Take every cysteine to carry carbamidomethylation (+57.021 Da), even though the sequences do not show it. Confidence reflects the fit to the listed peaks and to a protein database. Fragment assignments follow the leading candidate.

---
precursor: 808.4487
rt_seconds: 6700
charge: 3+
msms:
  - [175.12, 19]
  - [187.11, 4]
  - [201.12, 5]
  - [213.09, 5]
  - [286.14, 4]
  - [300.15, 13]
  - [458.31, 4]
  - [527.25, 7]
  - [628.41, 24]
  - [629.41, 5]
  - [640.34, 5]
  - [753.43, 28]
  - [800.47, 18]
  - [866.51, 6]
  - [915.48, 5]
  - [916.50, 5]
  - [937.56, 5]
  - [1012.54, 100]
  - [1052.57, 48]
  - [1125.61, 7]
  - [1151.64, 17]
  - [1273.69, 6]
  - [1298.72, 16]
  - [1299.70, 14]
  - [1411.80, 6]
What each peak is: y1 (175.12); y4 (458.31); y6 (628.41); y8 (800.47); y9 (915.48); y10 (1012.54); y11 (1125.61); b5 (527.25); b6 (640.34); b7 (753.43); b8 (866.51); b9 (937.56); b10 (1052.57); b11 (1151.64); b12 (1298.72); b13 (1411.80); PD internal (213.09); IAD internal (300.15)
Candidates, best first:
* ASRPDLLIADVFLPDGDGIALVR: confident
Mods: none; Chemical formula: C109H179N29O33; Error: +0.9 ppm; Observed mass: 2422.324 Da; Order not shown by the fragments: A1-D5, G16-D17, G18-I19, A20-V22

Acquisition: Taxon: Microbacterium sp. Sample details: strain: HG3. The proteins had been digested by trypsin. Which instrument? Q Exactive HF.